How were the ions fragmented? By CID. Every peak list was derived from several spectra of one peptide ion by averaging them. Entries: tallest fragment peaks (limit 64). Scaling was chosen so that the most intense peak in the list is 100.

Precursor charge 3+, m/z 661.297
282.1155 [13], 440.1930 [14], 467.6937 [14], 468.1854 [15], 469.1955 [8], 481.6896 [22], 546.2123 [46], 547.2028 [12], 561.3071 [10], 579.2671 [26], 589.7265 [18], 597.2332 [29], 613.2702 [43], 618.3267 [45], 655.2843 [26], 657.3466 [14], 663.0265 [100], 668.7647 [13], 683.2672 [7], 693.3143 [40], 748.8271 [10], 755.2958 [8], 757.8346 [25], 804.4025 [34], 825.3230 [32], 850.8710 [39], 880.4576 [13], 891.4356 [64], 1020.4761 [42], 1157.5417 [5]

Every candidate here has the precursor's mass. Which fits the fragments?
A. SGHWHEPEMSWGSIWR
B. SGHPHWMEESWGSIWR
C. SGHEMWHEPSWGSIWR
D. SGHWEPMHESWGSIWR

D, sequence SGHWEPMHESWGSIWR. Matched b and y fragment ions: 10 for A, 10 for B, 8 for C and 17 for D.

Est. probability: 99%
Peak assignments: 282.1155 [b3] | 440.1930 [a4] | 468.1854 [b4] | 469.1955 [b4 13C] | 481.6896 [b8²⁺] | 546.2123 [b9²⁺] | 561.3071 [y4] | 579.2671 [y9²⁺] | 589.7265 [b10²⁺] | 597.2332 [b5] | 613.2702 [y14³⁺] | 618.3267 [y5] | 655.2843 [parent-H2O³⁺] | 693.3143 [y11²⁺] | 748.8271 [y12-H2O²⁺] | 757.8346 [y12²⁺] | 804.4025 [y6] | 825.3230 [b7] | 850.8710 [y13²⁺] | 891.4356 [y7] | 1020.4761 [y8] | 1157.5417 [y9]